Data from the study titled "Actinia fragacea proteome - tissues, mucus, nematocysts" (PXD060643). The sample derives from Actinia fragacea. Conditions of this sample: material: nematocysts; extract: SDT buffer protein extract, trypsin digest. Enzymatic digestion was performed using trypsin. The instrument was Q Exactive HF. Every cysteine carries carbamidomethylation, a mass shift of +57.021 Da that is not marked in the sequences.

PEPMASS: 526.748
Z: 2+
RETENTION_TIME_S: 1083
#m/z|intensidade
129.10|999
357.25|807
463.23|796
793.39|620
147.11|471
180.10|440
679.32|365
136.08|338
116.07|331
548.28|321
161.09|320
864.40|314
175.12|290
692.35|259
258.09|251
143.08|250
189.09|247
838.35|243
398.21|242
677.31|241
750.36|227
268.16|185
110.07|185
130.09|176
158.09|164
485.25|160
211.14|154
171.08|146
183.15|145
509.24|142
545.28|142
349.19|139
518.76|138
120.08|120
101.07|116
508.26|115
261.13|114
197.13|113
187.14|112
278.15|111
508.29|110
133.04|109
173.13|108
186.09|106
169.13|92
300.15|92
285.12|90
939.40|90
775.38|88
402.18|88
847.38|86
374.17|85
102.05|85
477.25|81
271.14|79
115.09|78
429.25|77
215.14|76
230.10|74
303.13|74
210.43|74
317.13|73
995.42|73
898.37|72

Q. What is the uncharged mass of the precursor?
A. Take the m/z, subtract 1.00728, multiply what remains by 2, and you get 1051.481 Da.

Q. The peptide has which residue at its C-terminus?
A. The residue is lysine (K).

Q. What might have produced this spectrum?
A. STNAMAQAMK
Match confidence: very high

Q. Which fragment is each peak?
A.
101.07 immonium Q
129.10 y1-H2O+
130.09 y1-NH3+
147.11 y1+
161.09 a2+
171.08 b2-H2O+
189.09 b2+
261.13 y2-NH3+
271.14 internal-AQA
278.15 y2+
285.12 b3-H2O+
303.13 b3+
317.13 internal-NAM
349.19 y3+
374.17 b4+
402.18 internal-AMAQ
477.25 y4+
548.28 y5+
679.32 y6+
750.36 y7+
847.38 y8-NH3+
864.40 y8+

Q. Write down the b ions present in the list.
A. b2, b3 and b4.

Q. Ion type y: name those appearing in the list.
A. y1, y2, y3, y4, y5, y6, y7 and y8.

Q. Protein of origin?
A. Charged multivesicular body protein 2a-like (LOC116297379, A0A6P8I1Q4, Actinia tenebrosa), residues 97 to 106.